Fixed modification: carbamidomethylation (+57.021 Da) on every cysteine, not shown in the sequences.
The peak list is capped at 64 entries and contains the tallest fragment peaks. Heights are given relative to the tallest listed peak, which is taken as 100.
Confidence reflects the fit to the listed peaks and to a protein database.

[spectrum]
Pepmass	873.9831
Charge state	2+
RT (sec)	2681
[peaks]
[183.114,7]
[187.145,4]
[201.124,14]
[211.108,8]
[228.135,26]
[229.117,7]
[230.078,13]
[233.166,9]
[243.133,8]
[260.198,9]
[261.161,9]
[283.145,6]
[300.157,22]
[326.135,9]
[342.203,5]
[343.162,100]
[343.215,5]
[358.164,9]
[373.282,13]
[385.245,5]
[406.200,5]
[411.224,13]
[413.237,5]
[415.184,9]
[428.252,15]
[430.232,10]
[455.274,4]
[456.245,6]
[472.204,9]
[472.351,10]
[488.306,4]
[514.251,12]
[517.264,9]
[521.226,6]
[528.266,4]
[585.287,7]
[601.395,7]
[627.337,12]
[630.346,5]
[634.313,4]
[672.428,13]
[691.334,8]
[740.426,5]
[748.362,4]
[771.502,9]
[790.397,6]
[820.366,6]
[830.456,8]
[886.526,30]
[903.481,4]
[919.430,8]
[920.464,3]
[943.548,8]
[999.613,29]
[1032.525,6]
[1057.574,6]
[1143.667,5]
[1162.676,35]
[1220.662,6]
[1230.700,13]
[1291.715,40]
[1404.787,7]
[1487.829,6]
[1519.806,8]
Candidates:
- LNDIEYIDVAEVILK	99%
Chemical formula: C80H131N17O26
Calculated monoisotopic mass: 1745.9451 Da
Mass error: +3.7 ppm
Explained intensity: 69%
Bond coverage: 12 of 14
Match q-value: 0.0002
Measured neutral mass: 1745.952 Da
Order not fixed by the main ion series: L1-N2, L14-K15
Fragment matches: 260.20: y2 +LK, 373.28: y3 +I, 472.35: y4 +V, 601.40: y5 +E, 672.43: y6 +A, 771.50: y7 +V, 886.53: y8 +D, 999.61: y9 +I, 1162.68: y10 +Y, 1291.72: y11 +E, 1404.79: y12 +I, 1519.81: y13 +D, 228.14: b2 +LN, 343.16: b3 +D, 456.25: b4 +I, 585.29: b5 +E, 748.36: b6 +Y, 211.11: b2-NH3, 326.14: b3-NH3, 428.25: a4, 201.12: DI-CO internal, 229.12: DI internal, 230.08: ND internal, 243.13: IE internal, 300.16: VAE internal, 342.20: EVI internal, 358.16: DIE internal, 406.20: IEY internal, 413.24: AEVI internal, 415.18: DVAE internal, 472.20: NDIE internal, 521.23: DIEY internal

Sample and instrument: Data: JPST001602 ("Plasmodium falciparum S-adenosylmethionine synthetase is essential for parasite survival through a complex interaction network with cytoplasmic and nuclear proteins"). Experimental condition: organism: Plasmodium falciparum; strain: NF54; extract: streptavidin pull-down of biotinylated proteins; method: nanoLC-MS/MS Orbitrap Exploris 480 DDA positive mode. Digested with trypsin. Fragmentation mode: HCD.